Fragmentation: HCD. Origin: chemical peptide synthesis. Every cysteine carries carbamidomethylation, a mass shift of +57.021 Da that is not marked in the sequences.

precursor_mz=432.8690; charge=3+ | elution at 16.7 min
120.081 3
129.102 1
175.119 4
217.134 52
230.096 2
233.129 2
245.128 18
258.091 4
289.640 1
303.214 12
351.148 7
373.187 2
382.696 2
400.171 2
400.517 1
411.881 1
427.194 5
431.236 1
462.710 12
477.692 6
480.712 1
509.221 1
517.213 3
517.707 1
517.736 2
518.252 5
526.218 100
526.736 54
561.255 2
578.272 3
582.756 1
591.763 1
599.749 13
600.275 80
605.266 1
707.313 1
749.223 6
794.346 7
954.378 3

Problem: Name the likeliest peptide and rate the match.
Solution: PFQCSVCRSR (secure)

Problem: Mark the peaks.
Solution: 120.081 (imm F) | 175.119 (y1) | 217.134 (a2) | 245.128 (b2) | 373.187 (b3) | 382.696 (y6²⁺) | 400.517 (y9³⁺) | 427.194 (parent-NH3³⁺) | 462.710 (y7²⁺) | 509.221 (b8-H2O²⁺) | 517.736 (y8-H2O²⁺) | 526.736 (y8²⁺) | 561.255 (y4-NH3) | 591.763 (y9-NH3²⁺) | 600.275 (y9²⁺)